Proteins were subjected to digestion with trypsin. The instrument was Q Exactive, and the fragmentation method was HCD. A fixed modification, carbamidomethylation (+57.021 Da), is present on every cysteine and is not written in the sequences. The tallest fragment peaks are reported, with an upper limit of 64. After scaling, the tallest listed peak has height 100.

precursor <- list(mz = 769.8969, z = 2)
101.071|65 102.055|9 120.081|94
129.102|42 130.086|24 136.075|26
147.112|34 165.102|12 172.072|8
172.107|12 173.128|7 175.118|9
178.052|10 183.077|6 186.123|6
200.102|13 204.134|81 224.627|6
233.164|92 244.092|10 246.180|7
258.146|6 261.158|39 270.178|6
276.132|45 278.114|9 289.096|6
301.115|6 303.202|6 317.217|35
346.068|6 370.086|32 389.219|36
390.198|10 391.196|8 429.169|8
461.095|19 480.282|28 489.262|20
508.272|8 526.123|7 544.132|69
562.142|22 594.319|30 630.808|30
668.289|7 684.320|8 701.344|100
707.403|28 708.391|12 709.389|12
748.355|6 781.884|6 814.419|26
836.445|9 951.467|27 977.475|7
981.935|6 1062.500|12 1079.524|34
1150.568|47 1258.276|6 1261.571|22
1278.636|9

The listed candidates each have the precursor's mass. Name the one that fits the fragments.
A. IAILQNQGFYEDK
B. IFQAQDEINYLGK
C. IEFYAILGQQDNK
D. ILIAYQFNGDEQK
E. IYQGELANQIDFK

IFQAQDEINYLGK, choice B. b and y ions matched: 1 for A, 13 for B, 4 for C, 1 for D and 1 for E.

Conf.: 99%
Peak labels:
101.071 Q immonium
102.055 E immonium
120.081 F immonium
129.102 y1-H2O
130.086 y1-NH3
136.075 Y immonium
147.112 y1
172.107 internal-QA-CO
186.123 y2-H2O
200.102 internal-QA
204.134 y2
233.164 a2
244.092 internal-QD
261.158 b2
276.132 internal-FQ
278.114 internal-NY
317.217 y3
389.219 b3
391.196 internal-INY
480.282 y4
594.319 y5
630.808 y11-H2O 2+
707.403 y6
836.445 y7
951.467 y8
1062.500 y9-NH3
1079.524 y9
1150.568 y10
1278.636 y11